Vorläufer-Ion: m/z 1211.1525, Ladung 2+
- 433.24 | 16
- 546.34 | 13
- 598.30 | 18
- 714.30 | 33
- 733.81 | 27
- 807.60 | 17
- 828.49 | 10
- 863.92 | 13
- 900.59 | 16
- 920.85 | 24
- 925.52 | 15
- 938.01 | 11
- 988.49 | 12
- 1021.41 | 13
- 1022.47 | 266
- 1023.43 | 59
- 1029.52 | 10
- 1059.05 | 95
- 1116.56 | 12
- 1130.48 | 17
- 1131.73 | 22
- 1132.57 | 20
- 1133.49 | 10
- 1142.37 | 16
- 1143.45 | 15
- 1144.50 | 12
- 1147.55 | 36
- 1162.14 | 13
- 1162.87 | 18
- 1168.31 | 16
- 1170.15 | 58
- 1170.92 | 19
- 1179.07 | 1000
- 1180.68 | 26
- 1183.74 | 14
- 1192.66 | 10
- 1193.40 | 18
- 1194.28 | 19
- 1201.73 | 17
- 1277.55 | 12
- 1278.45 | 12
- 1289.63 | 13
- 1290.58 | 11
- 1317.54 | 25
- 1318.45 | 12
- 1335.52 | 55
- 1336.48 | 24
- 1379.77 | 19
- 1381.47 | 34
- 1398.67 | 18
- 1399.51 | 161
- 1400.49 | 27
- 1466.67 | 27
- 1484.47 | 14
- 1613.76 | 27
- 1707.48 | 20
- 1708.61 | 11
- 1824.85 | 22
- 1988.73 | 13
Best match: (ac)-M(ox)DFENLFSK(tmt)PPNPALGK(tmt) (0.99)
Modifications: acetylation on the N-terminus, oxidation on M1, a TMT 6/10/11-plex tag on K9 and a TMT 6/10/11-plex tag on K17 | Formula: C105[13C]8H175N23[15N]2O31S | Precursor mass error: +3.7 ppm | Cleavages seen: 6 of 16 | From protein: Zinc finger CCCH domain-containing protein 8 (ZC3H8, Q8N5P1) | Residues: 1-17
Peak assignments:
y5 714.30
y10(2+) 733.81
y13(2+) 920.85
y8 1022.47
y8 iso1 1023.43
y15(2+) 1059.05
b9-H2O 1381.47
b9 1399.51
b9 iso1 1400.49
y10 1466.67
y11 1613.76

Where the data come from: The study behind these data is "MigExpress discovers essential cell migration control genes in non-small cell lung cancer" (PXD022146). Sample: Homo sapiens. Recorded for this sample: material: cultured cells (cell lysate); medium: RPMI with 10% FBS. The sample was digested using trypsin. The spectra come from Orbitrap Fusion Lumos, and fragmentation was by CID. Fragments were measured at unit resolution, so match them within 0.5 m/z.